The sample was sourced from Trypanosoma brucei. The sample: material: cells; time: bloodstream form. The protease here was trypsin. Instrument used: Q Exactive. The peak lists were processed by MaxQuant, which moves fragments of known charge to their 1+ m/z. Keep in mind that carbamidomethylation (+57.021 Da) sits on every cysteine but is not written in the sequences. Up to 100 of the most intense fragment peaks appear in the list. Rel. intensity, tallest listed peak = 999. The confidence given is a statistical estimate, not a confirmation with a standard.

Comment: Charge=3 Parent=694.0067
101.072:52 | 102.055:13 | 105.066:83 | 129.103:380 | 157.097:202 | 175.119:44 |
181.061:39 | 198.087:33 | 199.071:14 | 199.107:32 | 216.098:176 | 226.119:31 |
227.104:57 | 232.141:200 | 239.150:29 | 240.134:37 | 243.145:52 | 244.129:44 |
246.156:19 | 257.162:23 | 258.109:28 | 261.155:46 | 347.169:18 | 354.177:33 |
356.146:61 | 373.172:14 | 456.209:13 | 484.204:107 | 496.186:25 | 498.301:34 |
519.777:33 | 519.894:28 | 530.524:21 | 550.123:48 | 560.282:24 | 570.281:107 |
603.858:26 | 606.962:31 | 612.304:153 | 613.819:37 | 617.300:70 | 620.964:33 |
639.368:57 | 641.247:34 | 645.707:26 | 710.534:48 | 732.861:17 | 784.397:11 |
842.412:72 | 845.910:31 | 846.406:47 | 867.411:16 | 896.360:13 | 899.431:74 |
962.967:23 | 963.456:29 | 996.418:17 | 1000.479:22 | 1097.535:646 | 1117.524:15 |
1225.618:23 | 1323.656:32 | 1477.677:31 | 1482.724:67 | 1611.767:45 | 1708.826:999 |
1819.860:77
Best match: none found
Neutral mass: 2078.998 Da